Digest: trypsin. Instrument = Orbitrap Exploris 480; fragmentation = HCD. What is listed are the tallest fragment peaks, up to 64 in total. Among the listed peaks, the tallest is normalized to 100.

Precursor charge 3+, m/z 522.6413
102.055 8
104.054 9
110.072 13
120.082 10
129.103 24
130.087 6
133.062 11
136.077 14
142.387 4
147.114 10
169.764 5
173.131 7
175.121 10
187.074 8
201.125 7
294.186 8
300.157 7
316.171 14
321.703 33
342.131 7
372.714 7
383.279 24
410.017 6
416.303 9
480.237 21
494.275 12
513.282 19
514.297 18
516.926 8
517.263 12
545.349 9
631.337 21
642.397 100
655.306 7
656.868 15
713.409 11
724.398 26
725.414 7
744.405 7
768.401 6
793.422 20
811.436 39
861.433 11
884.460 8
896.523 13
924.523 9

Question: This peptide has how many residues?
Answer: Residue count: 13.

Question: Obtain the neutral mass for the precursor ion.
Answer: Neutral mass: 1564.902 Da; formula: (m/z − 1.00728) × 3.

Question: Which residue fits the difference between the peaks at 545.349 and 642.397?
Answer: Gap of 97.048 observed, consistent with residue mass 97.053 for proline (P).

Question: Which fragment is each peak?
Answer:
m/z 147.114: y1
m/z 416.303: y3
m/z 545.349: y4
m/z 642.397: y5
m/z 321.703: y5 2+
m/z 383.279: b3
m/z 724.398: b6
m/z 811.436: b7
m/z 924.523: b8
m/z 129.103: y1-H2O
m/z 130.087: y1-NH3
m/z 793.422: b7-H2O
m/z 896.523: a8
m/z 173.131: internal SL-CO
m/z 201.125: internal SL
m/z 342.131: internal PED
m/z 102.055: Imm-E

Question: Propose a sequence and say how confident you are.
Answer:
#1 RLIPEDSLPELRK: 99%

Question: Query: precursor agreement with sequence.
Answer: The calculated m/z equals 522.6385; accordingly, the error equals +5.3 ppm.

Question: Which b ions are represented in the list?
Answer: b3, b6, b7 and b8.

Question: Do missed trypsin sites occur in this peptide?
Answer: Missed cleavage count: 2; located after R1 and R12.

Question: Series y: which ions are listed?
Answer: y1, y3, y4 and y5.